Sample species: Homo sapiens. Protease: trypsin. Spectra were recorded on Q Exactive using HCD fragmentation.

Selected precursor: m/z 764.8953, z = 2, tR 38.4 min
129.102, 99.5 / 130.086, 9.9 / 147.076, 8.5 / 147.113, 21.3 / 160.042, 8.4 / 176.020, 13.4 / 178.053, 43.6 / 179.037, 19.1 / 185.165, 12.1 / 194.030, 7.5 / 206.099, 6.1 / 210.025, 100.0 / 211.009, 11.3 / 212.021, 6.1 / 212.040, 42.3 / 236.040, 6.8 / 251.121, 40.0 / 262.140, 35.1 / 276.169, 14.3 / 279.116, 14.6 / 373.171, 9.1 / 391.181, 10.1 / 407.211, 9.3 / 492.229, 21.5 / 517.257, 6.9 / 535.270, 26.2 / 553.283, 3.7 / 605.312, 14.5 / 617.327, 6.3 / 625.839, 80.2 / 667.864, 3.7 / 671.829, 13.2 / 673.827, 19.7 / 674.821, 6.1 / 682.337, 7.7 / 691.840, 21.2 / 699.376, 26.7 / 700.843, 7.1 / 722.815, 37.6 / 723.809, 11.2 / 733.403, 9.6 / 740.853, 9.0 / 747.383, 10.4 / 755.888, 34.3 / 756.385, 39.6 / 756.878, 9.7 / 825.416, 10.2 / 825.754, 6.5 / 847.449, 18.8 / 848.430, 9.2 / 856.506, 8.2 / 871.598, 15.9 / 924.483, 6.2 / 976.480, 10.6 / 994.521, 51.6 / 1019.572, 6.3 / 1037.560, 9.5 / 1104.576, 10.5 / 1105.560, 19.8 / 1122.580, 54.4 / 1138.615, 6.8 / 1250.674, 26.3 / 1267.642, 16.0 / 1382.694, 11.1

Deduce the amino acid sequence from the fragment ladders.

A neutral mass of 1527.776 Da follows from the precursor at m/z 764.8953 with charge 2+.

Reading the y ions from the C-terminus, with water plus a proton (19.018) as the start:
y1 147.113: +128.095 = K
y2 262.140: +115.027 = D
y3 391.181: +129.041 = E
y4 492.229: +101.048 = T
y5 605.312: +113.083 = L/I
y6 733.403: +128.091 = K
y7 847.449: +114.046 = N
y8 994.521: +147.072 = F
y9 1122.580: +128.059 = Q
y10 1250.674: +128.094 = K
MH+ exceeds the last y ion by 278.11, corresponding to a gap consistent with D + Y, or F + M

With a proton (1.007) as the starting point, the b ladder from the N-terminus reads:
b2 279.116: +278.109 = a gap consistent with D + Y, or F + M
b3 407.211: +128.095 = K
b4 535.270: +128.059 = Q
b5 682.337: +147.067 = F
b7 924.483: +242.146 = a gap consistent with E + L/I, or K + N
b8 1037.560: +113.077 = L/I
b9 1138.615: +101.055 = T
b10 1267.642: +129.027 = E
MH+ - H2O - last b ion: 243.13 = a gap consistent with D + K, or R + S

That gives [gap 278.109]KQFNKLTEDK; these steps do not settle the rest. Each L may be isoleucine.

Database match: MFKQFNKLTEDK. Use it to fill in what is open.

The gap of 278.109 is MF, calculated 278.109.
Total: 1527.776 Da calculated, 1527.776 Da from the precursor.

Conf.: 0.99
Explained peaks: 129.10: y1-18 | 130.09: y1-17 | 147.11: y1 | 251.12: a2 | 262.14: y2 | 276.17: int. FK | 279.12: b2 | 373.17: y3-18 | 391.18: y3 | 407.21: b3 | 492.23: y4 | 517.26: b4-18 | 535.27: b4 | 553.28: y9-17(2+) | 605.31: y5 | 617.33: y10-17(2+) | 625.84: y10(2+) | 682.34: b5 | 691.84: b11(2+) | 699.38: y11(2+) | 733.40: y6 | 755.89: parent-18(2+) | 756.39: parent-17(2+) | 847.45: y7 | 924.48: b7 | 994.52: y8 | 1037.56: b8 | 1104.58: y9-18 | 1105.56: y9-17 | 1122.58: y9 | 1138.62: b9 | 1250.67: y10 | 1267.64: b10